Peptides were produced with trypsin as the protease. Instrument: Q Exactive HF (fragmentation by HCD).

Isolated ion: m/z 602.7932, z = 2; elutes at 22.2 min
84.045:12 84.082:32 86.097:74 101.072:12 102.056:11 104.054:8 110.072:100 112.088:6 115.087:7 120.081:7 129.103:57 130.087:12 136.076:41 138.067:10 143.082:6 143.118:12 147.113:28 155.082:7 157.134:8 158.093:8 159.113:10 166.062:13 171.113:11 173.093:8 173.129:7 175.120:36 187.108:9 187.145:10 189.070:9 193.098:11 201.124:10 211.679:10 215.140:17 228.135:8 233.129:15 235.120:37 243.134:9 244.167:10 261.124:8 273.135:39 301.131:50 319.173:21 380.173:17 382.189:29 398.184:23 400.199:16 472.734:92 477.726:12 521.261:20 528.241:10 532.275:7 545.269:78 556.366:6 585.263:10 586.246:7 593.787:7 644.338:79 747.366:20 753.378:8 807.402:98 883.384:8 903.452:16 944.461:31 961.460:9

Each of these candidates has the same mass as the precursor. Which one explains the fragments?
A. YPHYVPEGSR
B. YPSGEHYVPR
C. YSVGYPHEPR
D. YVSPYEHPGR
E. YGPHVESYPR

Pick A, YPHYVPEGSR.

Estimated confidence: 99%
Peak identities:
* 110.07 = Imm-H
* 807.40 = y7
* 472.73 = y8++
* 644.34 = y6
* 545.27 = y5
* 301.13 = internal HY
* 136.08 = Imm-Y
* 273.14 = y5++
* 235.12 = internal PH
* 175.12 = y1
* 944.46 = y8
* 398.18 = b3
* 319.17 = y3
* 521.26 = y9++
* 380.17 = b3-H2O
* 400.20 = internal HYV
* 233.13 = a2
* 84.05 = Imm-E-H2O
* 102.06 = Imm-E
* 528.24 = y5-NH3
* 261.12 = b2
* 158.09 = y1-NH3
* 593.79 = precursor-H2O++
* 112.09 = Imm-R-NH3